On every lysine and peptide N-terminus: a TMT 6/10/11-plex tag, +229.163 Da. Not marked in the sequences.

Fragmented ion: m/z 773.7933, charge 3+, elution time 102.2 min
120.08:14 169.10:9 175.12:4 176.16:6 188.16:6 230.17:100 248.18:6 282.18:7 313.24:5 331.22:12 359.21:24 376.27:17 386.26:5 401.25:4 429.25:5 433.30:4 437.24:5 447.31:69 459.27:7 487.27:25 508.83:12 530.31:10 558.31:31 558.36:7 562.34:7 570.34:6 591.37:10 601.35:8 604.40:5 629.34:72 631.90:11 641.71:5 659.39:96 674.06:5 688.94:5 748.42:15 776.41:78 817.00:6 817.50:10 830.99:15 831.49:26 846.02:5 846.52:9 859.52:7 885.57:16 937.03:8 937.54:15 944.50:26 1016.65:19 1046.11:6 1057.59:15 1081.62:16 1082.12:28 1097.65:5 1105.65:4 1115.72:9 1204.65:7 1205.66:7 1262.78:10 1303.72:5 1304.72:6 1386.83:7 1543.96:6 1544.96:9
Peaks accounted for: 376.27 = y1, 447.31 = y2, 562.34 = y3, 659.39 = y4, 1016.65 = y5, 508.83 = y5(2+), 1115.72 = y6, 558.36 = y6(2+), 1262.78 = y7, 631.90 = y7(2+), 1543.96 = y10, 846.02 = y11(2+), 359.21 = b1, 487.27 = b2, 558.31 = b3, 629.34 = b4, 776.41 = b5, 944.50 = b7, 1057.59 = b8, 1204.65 = b9, 1303.72 = b10, 830.99 = b11(2+), 937.03 = b13(2+), 331.22 = a1, 459.27 = a2, 530.31 = a3, 601.35 = a4, 748.42 = a5, 169.10 = internal PA, 282.18 = internal PAI, 429.25 = internal FPAI, 570.34 = internal KPD, 604.40 = internal FVK, 885.57 = internal PAIFVK, 120.08 = F immonium, 230.17 = whole tag, 831.49 = b11(2+)+i, 846.52 = y11(2+)+i, 937.54 = b13(2+)+i, 1205.66 = b9+i, 1304.72 = b10+i, 1544.96 = y10+i
Putative IDs:
- EQAAFPAIFVKPDAK (99%)
PTMs: only the fixed ones; Formula: C101[13C]12H178N21[15N]3O27; Error: -1.1 ppm; Intensity explained: 84%; Bond coverage: 13 of 14; Protein's organism: Drosophila melanogaster

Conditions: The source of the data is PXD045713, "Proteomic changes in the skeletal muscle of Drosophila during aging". organism=Drosophila melanogaster. Conditions of this sample: run type: fraction series; strain: w1118; material: thorax (skeletal muscle), male; mixed conditions: age 1 week and 8 weeks; fraction: 4. Enzyme used for proteolysis: trypsin. MS/MS on Orbitrap Fusion, fragmentation by HCD.